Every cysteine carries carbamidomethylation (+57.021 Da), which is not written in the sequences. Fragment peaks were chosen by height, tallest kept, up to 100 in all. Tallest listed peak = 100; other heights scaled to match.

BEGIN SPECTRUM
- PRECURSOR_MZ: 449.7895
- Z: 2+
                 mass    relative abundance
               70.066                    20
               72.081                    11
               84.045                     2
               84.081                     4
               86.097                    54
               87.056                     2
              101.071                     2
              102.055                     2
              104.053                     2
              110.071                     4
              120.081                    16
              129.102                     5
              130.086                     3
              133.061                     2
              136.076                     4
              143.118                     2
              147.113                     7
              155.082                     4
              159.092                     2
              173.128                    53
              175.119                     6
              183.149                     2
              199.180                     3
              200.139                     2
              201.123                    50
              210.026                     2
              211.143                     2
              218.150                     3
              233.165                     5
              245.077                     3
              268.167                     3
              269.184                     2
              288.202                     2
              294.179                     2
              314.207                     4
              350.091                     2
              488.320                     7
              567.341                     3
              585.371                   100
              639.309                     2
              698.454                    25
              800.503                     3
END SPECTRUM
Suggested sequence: SLLPSIIR
Reliability: long shot
Could also be: SILPSIIR, long shot; SILPSILR, long shot
These differ only by I and L, which have the same mass.
Neutral mass: 897.564 Da
Fragment ions for the first candidate: 175.119 [y1], 288.202 [y2], 488.320 [y4], 585.371 [y5], 698.454 [y6], 201.123 [b2], 314.207 [b3], 173.128 [a2], 183.149 [LP-CO internal], 211.143 [LP internal], 70.066 [immonium P], 86.097 [immonium L/I]

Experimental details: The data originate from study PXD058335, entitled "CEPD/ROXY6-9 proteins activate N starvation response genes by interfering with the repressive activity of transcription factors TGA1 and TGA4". Material from Arabidopsis thaliana was analysed. Sample conditions: strain: Col-0; material: root; treatment: biotin 150 µM, 1 h; extract: streptavidin pull-down of biotinylated proteins. Proteolytic enzyme: trypsin. Spectra were acquired on Q Exactive HF. The peak lists were processed by MaxQuant, which moves fragments of known charge to their 1+ m/z.